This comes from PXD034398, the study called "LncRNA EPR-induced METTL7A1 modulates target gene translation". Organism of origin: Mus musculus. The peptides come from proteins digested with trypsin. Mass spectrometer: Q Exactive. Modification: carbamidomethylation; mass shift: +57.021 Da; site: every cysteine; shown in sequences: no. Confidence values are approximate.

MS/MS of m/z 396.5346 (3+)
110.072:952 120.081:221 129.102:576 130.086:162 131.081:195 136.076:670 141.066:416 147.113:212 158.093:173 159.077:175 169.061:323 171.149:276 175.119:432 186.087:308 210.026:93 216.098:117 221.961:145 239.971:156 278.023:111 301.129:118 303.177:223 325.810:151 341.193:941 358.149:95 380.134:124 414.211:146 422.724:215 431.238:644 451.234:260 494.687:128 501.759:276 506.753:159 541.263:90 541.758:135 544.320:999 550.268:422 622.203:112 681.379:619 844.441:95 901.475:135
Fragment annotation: 175.119 y1 | 303.177 y2 | 431.238 y3 | 544.320 y4 | 681.379 y5 | 341.193 y5 2+ | 844.441 y6 | 422.724 y6 2+ | 451.234 y7 2+ | 501.759 y8 2+ | 186.087 b2 | 414.211 y3-NH3 | 550.268 y9-NH3 2+ | 169.061 b2-NH3 | 158.093 a2 | 131.081 int. TG-CO | 141.066 int. TG-H2O | 159.077 int. TG | 216.098 int. NT | 301.129 int. YH | 358.149 int. GYH | 110.072 imm H | 136.076 imm Y
Putative peptide: ANTGYHLQQR
Estimated confidence: very strong
Theoretical neutral mass: 1186.5843 Da
Matched intensity: 75%
Backbone bonds with an ion: 8 of 9
From protein: Erbin (Erbin, Q80TH2)